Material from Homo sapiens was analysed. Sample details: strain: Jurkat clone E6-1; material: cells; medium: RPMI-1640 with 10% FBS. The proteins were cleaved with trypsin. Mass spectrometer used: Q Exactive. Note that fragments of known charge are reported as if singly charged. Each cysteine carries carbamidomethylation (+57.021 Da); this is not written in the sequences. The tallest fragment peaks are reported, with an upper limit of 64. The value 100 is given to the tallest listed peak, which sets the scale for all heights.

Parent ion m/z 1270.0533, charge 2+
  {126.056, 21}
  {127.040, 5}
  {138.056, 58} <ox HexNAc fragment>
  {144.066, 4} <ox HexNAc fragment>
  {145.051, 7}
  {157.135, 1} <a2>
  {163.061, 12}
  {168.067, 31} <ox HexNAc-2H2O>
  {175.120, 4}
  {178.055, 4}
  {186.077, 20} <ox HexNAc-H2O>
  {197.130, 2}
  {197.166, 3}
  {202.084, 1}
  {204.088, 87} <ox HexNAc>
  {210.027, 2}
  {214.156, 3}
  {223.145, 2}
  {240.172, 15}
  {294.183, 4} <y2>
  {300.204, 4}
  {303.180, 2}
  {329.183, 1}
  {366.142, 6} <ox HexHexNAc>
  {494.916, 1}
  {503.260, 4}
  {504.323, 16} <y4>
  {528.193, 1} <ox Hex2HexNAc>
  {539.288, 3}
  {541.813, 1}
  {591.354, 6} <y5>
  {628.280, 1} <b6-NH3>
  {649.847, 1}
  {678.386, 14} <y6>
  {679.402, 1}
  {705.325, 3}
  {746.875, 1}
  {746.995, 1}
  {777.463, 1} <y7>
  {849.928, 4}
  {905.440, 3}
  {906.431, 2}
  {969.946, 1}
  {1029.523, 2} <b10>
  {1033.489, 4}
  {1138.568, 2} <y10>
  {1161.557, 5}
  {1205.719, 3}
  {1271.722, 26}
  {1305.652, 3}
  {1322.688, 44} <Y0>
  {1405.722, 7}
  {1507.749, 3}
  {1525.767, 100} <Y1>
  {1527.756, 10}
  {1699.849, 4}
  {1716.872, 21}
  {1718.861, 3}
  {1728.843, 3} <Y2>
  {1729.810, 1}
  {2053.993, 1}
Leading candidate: ALSCN[Glycan:HexNAc2Hex5]VSSPIFK
Match probability: 90%
Mods: an N-glycan of composition HexNAc2Hex5 on N5 | Molecular formula: C104H171N17O53S | Explained intensity: 66% | Protein match: Integrin alpha-L (ITGAL, P20701)